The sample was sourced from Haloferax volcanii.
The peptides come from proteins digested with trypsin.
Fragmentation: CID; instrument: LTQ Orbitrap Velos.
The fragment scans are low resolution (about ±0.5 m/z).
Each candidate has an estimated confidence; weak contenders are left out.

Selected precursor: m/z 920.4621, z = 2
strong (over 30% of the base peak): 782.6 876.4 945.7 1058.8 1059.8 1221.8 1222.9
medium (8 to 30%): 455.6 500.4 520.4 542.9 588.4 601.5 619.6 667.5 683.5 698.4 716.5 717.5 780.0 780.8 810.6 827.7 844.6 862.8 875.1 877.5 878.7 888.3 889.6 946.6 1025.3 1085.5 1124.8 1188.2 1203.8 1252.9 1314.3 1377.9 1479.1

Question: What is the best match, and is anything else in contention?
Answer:
1) VFTDGVYITQKPQTGDA (near certain, 99%)

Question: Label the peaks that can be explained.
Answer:
y11 1221.8
b16^2 876.4
y9 945.7
y10 1058.8
y10 13C 1059.8
y11 13C 1222.9
b7 782.6
y6 588.4
y9 13C 946.6
b10 1124.8
b6-H2O 601.5
b6 619.6
y7 716.5
y13 1377.9
b11 1252.9
b5 520.4
y8-NH3 827.7
y8 844.6
y11-H2O 1203.8

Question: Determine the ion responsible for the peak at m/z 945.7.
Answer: The signal at m/z 945.7 is annotated y9: the last 9 residues (TQKPQTGDA), charge 1+.

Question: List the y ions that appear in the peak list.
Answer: y6, y7, y8, y9, y10, y11 and y13.

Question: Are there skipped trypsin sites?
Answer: The peptide contains none.

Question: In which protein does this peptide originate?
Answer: Large ribosomal subunit protein uL6 (rpl6, A0A558FWF0), residues 162 to 178.